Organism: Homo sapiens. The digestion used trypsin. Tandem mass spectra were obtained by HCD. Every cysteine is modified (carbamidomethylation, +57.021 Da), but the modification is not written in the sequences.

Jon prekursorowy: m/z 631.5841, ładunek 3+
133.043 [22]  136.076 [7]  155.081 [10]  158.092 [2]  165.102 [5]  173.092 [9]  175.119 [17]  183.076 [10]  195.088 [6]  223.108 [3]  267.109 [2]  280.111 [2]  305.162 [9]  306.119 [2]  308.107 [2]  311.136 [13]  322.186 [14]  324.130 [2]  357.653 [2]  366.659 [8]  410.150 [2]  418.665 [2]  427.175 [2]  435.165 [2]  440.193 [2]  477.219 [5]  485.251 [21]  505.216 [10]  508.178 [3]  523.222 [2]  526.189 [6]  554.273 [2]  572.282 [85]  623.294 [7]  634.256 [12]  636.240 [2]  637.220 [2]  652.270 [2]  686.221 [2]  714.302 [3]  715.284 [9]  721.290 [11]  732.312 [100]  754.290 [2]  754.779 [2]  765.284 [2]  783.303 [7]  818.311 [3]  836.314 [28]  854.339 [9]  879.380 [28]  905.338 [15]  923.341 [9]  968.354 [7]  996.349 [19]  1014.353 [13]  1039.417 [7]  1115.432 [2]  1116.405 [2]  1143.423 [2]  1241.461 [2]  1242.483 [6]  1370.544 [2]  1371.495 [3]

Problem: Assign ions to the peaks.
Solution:
y(1) +R 175.119
y(2) +F 322.186
y(3) +Y 485.251
y(4) +S 572.282
y(5) +C 732.312
y(5)²⁺ 366.659
y(6) +F 879.380
y(6)²⁺ 440.193
y(7) +C 1039.417
y(9) +SD 1241.461
y(11)²⁺ +HE 754.290
b(5) 523.222
b(6) +E 652.270
b(9) +SDC 1014.353
y(1)-NH3 158.092
y(2)-NH3 305.162
y(4)-H2O 554.273
y(5)-H2O 714.302
y(5)-NH3 715.284
y(5)-H2O²⁺ 357.653
b(2)-H2O 183.076
b(3)-H2O 311.136
b(5)-H2O 505.216
b(6)-H2O 634.256
b(7)-H2O 721.290
b(8)-H2O 836.314
b(8)-H2O²⁺ 418.665
b(9)-H2O 996.349
b(10)-H2O 1143.423
a(2) 173.092
int(GH) 195.088
int(HE) 267.109
int(CF-CO) 280.111
int(GHE-H2O) 306.119
int(CF) 308.107
int(GHE) 324.130
immonium C(cam) 133.043
immonium Y 136.076

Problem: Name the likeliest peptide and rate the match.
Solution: EAQGHESDCFCSYFR (prob. 99%)

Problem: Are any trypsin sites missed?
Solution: Missed cleavages: none.

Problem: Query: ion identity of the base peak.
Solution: That peak, m/z 732.312, is y(5): the last 5 residues (CSYFR), charge 1+.